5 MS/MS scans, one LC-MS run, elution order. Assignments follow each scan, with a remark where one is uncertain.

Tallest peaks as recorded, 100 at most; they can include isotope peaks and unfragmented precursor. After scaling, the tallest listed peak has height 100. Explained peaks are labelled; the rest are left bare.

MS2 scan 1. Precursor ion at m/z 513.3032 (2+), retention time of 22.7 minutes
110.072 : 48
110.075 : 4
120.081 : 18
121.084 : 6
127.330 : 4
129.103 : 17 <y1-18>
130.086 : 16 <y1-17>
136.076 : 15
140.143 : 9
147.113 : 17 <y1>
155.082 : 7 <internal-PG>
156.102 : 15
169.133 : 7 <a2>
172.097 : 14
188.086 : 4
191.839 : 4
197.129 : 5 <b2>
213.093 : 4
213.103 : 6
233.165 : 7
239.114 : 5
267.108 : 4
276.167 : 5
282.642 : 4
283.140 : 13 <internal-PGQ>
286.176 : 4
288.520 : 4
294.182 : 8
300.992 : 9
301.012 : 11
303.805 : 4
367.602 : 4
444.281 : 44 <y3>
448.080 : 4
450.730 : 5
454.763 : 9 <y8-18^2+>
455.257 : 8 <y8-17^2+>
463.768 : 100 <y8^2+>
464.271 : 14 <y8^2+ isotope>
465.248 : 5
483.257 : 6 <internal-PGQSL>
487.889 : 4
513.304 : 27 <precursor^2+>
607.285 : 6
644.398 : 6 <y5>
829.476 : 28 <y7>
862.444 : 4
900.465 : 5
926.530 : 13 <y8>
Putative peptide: VPGQSLPK(+72.02)K [90%]
Calculated monoisotopic mass: 1024.5917 Da; Error: +0.1 ppm; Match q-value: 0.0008; Precursor neutral mass: 1024.592 Da

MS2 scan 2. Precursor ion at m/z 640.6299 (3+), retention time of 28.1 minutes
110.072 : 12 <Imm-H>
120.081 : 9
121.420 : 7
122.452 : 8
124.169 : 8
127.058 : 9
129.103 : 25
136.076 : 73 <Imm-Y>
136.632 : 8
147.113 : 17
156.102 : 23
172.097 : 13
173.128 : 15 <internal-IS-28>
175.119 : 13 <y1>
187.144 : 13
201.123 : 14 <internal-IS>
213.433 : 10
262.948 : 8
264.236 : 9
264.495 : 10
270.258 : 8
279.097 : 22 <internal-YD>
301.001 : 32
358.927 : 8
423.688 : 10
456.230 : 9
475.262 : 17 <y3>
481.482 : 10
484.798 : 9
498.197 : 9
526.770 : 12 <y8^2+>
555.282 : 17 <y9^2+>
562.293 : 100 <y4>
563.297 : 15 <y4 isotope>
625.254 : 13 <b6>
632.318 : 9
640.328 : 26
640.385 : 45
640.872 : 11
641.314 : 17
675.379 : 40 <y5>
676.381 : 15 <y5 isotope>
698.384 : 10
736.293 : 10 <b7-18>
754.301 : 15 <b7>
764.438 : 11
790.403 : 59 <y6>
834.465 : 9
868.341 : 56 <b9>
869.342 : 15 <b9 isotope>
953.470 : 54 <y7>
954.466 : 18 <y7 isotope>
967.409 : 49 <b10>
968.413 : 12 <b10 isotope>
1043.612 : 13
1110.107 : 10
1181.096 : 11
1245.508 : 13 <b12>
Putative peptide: GEHTEAEGGVYDISNK(+58.01)R [75%]
Precursor neutral mass: 1918.868 Da

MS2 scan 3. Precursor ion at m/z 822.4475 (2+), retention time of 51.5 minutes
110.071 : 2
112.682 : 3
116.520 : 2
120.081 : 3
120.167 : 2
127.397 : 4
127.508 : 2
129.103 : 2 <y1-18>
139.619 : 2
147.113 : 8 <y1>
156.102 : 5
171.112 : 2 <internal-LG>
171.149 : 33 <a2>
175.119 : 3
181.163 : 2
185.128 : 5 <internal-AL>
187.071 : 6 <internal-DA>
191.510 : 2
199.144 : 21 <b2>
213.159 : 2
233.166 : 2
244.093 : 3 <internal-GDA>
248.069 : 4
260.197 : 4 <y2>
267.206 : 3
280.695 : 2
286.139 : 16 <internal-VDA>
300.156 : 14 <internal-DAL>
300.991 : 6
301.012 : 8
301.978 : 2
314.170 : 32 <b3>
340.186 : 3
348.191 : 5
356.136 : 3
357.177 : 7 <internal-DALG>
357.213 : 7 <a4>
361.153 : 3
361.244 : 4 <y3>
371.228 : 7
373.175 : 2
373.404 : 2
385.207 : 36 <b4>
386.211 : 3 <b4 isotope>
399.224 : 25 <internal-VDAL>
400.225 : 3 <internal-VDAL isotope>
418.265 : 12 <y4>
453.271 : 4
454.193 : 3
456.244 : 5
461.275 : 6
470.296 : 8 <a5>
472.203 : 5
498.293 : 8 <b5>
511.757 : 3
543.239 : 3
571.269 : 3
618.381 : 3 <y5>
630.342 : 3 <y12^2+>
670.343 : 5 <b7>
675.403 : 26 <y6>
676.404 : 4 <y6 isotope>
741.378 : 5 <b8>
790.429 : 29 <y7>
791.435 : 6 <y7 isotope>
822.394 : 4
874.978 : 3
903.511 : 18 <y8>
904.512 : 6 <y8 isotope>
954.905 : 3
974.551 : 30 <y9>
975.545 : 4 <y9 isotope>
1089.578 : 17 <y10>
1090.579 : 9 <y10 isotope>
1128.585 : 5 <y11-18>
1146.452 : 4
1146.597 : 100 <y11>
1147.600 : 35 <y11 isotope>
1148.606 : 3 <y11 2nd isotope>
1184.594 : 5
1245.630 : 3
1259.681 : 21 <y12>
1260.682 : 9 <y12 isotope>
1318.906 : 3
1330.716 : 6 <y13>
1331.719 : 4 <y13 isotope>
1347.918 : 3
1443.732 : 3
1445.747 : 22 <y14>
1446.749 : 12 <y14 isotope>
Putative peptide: VVDALGDAIDGK(+72.02)GTIK [90%]
Calculated monoisotopic mass: 1642.8778 Da; Error: +1.6 ppm; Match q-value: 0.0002; Precursor neutral mass: 1642.880 Da

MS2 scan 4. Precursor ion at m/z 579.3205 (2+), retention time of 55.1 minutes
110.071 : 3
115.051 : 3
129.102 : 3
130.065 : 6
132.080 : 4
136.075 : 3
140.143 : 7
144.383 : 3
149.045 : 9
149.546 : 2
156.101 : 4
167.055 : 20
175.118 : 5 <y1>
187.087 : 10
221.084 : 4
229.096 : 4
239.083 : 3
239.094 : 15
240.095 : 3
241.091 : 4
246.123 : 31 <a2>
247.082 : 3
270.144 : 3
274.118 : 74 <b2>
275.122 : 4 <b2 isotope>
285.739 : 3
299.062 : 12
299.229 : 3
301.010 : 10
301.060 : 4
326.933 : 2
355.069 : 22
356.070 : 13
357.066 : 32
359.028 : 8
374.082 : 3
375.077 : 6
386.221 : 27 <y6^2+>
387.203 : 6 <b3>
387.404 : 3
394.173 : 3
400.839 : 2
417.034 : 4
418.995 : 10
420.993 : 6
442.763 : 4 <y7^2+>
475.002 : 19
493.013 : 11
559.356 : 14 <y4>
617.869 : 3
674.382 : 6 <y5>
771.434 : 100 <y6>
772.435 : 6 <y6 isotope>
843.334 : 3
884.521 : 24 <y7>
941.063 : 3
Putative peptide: SWLPDLK(+72.02)AR [90%]
Calculated monoisotopic mass: 1156.6241 Da; Error: +2.1 ppm; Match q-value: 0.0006; Precursor neutral mass: 1156.626 Da

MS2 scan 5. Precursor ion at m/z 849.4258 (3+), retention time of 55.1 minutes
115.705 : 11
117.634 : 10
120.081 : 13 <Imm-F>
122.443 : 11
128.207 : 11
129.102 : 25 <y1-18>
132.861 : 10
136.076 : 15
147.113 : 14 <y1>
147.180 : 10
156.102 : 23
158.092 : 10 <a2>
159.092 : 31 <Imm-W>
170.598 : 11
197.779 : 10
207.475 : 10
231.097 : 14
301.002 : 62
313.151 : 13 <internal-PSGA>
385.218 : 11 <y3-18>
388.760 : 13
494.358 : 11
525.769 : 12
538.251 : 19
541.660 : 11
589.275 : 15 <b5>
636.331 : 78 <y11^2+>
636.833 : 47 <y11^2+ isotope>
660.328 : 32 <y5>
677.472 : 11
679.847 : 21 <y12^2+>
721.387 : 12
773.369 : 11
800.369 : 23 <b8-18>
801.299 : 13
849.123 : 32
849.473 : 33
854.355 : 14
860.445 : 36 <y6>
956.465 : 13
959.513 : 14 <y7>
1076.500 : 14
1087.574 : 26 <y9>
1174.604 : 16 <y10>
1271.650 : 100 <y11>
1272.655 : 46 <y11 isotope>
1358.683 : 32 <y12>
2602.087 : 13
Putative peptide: NAQQFAASWALSPSGAVK(+72.02)EQQQK [40%]
Precursor neutral mass: 2545.256 Da

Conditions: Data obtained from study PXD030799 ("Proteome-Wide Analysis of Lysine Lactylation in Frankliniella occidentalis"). The sample material stems from Frankliniella sp. BIOUG14947-G11. Survey of lysine lactylation across the proteome of the western flower thrips, a vector of plant viruses. Whole thrips proteins were digested and lactylated peptides were enriched with an anti-lactyllysine antibody; there are no experimental groups. Sample conditions: material: whole insect; extract: anti-lactyllysine immunoaffinity enrichment. The digest was prepared with trypsin. How were the spectra acquired? On Q Exactive HF, using HCD.